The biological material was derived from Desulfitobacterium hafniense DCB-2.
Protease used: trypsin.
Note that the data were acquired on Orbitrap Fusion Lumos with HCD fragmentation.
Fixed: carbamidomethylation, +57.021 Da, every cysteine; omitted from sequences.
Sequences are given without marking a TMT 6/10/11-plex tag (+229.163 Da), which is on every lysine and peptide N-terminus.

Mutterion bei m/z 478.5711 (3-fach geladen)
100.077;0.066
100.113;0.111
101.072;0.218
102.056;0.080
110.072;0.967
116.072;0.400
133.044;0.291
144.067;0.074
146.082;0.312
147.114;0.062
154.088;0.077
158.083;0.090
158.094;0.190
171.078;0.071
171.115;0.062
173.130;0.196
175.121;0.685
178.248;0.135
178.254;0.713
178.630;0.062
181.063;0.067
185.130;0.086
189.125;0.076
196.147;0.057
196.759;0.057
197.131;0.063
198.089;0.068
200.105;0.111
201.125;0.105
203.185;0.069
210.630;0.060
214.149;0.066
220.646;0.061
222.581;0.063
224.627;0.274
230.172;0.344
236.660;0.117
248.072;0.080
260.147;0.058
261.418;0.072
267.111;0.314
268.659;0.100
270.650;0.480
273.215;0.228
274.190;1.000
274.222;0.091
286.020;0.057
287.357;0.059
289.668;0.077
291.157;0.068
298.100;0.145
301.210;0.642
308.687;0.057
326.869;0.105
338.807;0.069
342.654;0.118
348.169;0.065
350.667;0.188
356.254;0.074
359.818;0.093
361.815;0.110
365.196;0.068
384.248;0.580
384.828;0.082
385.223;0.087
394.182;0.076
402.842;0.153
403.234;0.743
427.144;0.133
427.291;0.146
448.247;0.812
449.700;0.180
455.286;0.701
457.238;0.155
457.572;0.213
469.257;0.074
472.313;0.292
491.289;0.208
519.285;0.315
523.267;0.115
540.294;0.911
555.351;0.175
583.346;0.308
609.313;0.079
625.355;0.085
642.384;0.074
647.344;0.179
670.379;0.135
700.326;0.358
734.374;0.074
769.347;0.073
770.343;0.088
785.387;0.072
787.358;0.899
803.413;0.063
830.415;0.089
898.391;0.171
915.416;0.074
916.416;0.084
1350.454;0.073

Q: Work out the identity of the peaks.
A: imm(Q) at 101.07 | imm(E) at 102.06 | imm(H) at 110.07 | imm(C(cam)) at 133.04 | y1-NH3+ at 158.09 | y1+ at 175.12 | internal-AQ at 200.11 | tag ion at 230.17 | internal-SC at 248.07 | internal-HE at 267.11 | y4++ at 270.65 | a1+ at 273.22 | y2+ at 274.19 | internal-CH at 298.10 | b1+ at 301.21 | y5++ at 350.67 | b2-CH4SO+ at 384.25 | y3-H2O+ at 385.22 | y6++ at 394.18 | y3+ at 403.23 | internal-CHE at 427.14 | b2+ at 448.25 | y7-NH3++ at 449.70 | b3-CH4SO+ at 455.29 | prec-CH4SO+++ at 457.24 | prec-CH4SO+++ isotope at 457.57 | a3+ at 491.29 | b3+ at 519.29 | y4-NH3+ at 523.27 | y4+ at 540.29 | b4-CH4SO+ at 583.35 | b4+ at 647.34 | b5-CH4SO+ at 670.38 | y5+ at 700.33 | b5+ at 734.37 | y6-H2O+ at 769.35 | y6+ at 787.36 | b6-CH4SO+ at 830.42 | y7-NH3+ at 898.39 | y7+ at 915.42 | y7+ isotope at 916.42

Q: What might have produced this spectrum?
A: AM[Oxidation]AQSCHEVR
P(correct): 99%

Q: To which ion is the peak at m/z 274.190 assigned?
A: What appears at m/z 274.190 is y2+, namely the last 2 residues (VR), charge 1+.

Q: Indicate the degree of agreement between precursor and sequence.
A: Using the theoretical m/z of 478.5657, one obtains an error of +11.2 ppm.